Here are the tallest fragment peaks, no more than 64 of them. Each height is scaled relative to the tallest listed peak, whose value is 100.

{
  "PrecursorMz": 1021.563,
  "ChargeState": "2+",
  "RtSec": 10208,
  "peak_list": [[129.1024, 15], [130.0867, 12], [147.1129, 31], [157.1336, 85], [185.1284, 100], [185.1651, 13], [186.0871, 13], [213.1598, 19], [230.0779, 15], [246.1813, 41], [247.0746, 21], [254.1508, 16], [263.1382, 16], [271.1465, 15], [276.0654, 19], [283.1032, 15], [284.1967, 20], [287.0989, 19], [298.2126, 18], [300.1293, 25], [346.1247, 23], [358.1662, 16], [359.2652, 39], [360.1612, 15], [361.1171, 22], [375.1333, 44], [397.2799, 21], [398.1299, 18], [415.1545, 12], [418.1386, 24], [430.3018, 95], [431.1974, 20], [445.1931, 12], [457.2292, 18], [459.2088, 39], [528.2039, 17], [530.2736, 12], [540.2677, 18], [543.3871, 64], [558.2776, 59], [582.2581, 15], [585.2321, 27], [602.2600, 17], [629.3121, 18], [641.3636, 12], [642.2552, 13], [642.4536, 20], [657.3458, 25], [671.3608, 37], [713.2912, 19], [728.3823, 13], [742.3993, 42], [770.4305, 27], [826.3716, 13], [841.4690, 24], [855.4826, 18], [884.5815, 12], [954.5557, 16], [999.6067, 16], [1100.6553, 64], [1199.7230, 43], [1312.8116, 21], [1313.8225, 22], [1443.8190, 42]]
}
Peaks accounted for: y1 = 147.1129 | y2 = 246.1813 | y3 = 359.2652 | y4 = 430.3018 | y5 = 543.3871 | y6 = 642.4536 | y8 = 884.5815 | y9 = 999.6067 | y10 = 1100.6553 | y11 = 1199.7230 | y12 = 1312.8116 | b2 = 185.1284 | b4 = 431.1974 | b6 = 602.2600 | y1-H2O = 129.1024 | y1-NH3 = 130.0867 | b6-NH3 = 585.2321 | b7-NH3 = 713.2912 | b8-NH3 = 826.3716 | a2 = 157.1336 | int LV-CO = 185.1651 | int GQ = 186.0871 | int LV = 213.1598 | int DN = 230.0779 | int MD = 247.0746 | int VIA = 284.1967 | int DNG = 287.0989 | int IAL = 298.2126 | int NGQ = 300.1293 | int TDE = 346.1247 | int LMD = 360.1612 | int MDN = 361.1171 | int LVIA = 397.2799 | int DNGQ = 415.1545 | int MDNG = 418.1386 | int VTDE = 445.1931 | int DELV = 457.2292 | int TDEL = 459.2088 | y12 13C = 1313.8225
Interpretation: ALMDNGQLVTDELVIALVK
Assignment confidence: very strong
Calculated mass: 2041.1129 Da | Bonds covered: 14 of 18 | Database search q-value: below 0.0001 | From protein: Adenylate kinase (adk, B4F1Q2) | Position in protein: 51-69 | Protein's organism: Proteus mirabilis | Observed mass: 2041.111 Da

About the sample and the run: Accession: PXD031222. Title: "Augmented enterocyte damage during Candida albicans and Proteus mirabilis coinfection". The study's record names Candida albicans and Proteus mirabilis HI4320. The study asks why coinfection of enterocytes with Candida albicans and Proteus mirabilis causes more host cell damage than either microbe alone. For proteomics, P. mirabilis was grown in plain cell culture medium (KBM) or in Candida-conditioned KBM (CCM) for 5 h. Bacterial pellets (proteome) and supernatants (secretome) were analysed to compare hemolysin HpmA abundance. The sample: strain: HI4320; medium: KBM cell culture medium; treatment: none (unconditioned medium); time: 5 h. Protein digestion was performed with trypsin. Data acquired on Q Exactive HF.